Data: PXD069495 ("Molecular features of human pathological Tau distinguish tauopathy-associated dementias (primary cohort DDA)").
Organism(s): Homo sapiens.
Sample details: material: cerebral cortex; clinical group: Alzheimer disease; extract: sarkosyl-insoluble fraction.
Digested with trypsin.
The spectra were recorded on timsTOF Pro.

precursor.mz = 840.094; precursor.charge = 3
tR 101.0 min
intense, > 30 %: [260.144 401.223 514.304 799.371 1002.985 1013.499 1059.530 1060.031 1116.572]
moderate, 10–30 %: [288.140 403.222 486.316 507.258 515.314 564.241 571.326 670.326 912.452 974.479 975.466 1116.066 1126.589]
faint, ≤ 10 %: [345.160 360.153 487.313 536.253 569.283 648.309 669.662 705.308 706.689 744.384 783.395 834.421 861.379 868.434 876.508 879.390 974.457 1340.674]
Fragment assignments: 260.144 is a(2), 288.140 is b(2), 360.153 is int. PDF, 401.223 is b(3), 507.258 is y(9)++, 514.304 is b(4), 569.283 is y(5), 571.326 is b(5), 670.326 is y(6), 706.689 is y(19)+++, 744.384 is y(20)+++, 783.395 is b(7), 799.371 is y(7), 834.421 is parent-NH3+++, 868.434 is y(15)++, 912.452 is y(8), 974.479 is y(17)++, 1002.985 is y(18)++, 1013.499 is y(9), 1059.530 is y(19)++, 1060.031 is y(19)++ M+1, 1116.066 is y(20)++, 1126.589 is y(10), 1340.674 is y(12)
Possible peptides: {"C[Propionamide]LLLGPDFFTDVITIETADHAR": 0.99}
Calculated mass: 2517.2574 Da
Matched intensity: 76%
Bond coverage: 12 of 21
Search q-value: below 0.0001